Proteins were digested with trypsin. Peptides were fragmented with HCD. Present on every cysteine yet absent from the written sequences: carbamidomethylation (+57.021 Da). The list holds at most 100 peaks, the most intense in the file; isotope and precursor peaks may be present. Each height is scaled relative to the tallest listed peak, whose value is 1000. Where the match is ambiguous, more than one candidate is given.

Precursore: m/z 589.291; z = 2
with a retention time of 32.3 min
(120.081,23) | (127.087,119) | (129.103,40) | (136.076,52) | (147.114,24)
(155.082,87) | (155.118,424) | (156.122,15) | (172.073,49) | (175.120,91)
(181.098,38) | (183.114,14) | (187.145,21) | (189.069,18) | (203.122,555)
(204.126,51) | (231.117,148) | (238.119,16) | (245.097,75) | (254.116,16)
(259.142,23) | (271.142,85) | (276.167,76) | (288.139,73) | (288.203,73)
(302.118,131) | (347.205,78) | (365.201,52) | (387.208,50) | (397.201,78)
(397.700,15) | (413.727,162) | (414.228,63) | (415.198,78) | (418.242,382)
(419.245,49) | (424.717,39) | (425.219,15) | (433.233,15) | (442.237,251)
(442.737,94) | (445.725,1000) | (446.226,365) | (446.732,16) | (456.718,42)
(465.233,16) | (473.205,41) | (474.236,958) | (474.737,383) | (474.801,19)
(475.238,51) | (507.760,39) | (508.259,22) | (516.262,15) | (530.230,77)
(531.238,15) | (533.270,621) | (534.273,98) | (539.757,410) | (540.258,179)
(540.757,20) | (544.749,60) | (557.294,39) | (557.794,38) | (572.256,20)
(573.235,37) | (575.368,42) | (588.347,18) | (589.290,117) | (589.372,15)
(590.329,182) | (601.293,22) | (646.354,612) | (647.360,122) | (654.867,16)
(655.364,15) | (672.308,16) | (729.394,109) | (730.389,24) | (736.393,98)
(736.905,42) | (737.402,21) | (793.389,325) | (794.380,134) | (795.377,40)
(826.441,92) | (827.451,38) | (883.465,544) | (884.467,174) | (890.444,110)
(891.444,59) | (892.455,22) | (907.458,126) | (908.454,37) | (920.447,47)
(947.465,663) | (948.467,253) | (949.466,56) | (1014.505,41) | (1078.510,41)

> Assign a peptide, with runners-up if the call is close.
VMGPM[Oxidation]LDAATR
Estimated confidence: near certain

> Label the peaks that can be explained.
ion	m/z
y8 2+	445.725
y9 2+	474.236
y9	947.465
y5	533.270
y6	646.354
a2	203.122
y9-CH4SO	883.465
y10 2+	539.757
y9 2+ isotope	474.737
y4	418.242
y8 2+ isotope	446.226
y7	793.389
y9 isotope	948.467
y9-CH4SO 2+	442.237
y10 2+ isotope	540.258
y9-CH4SO isotope	884.467
y8-CH4SO 2+	413.727
b2	231.117
internal-GPM[Oxidation]	302.118
y6 isotope	647.360
internal-GP-CO	127.087
parent 2+	589.290
y8	890.444
y7-CH4SO	729.394
y5 isotope	534.273
y9-CH4SO 2+ isotope	442.737
y8-CH4SO	826.441
y1	175.120
internal-GP	155.082
y3	347.205
y7 2+	397.201
y2	276.167
internal-PM[Oxidation]	245.097
b3	288.139
y8-CH4SO 2+ isotope	414.228
y8 isotope	891.444
y9 2nd isotope	949.466
y7-CH4SO 2+	365.201
a2 isotope	204.126
y9 2+ 2nd isotope	475.238
y4 isotope	419.245
y10-CH4SO	1014.505
internal-PM[Oxidation]LD	473.205
y10	1078.510
parent-CH4SO 2+	557.294
y10-CH4SO 2+	507.760
parent-CH4SO 2+ isotope	557.794
y8-CH4SO isotope	827.451
y2-NH3	259.142
y10-CH4SO 2+ isotope	508.259
y8 2nd isotope	892.455
y10 2+ 2nd isotope	540.757
internal-MG	189.069
y8 2+ 2nd isotope	446.732
y9-H2O 2+	465.233
y7 2+ isotope	397.700

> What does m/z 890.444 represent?
Peak at m/z 890.444, assigned y8: the last 8 residues (PMLDAATR), charge 1+.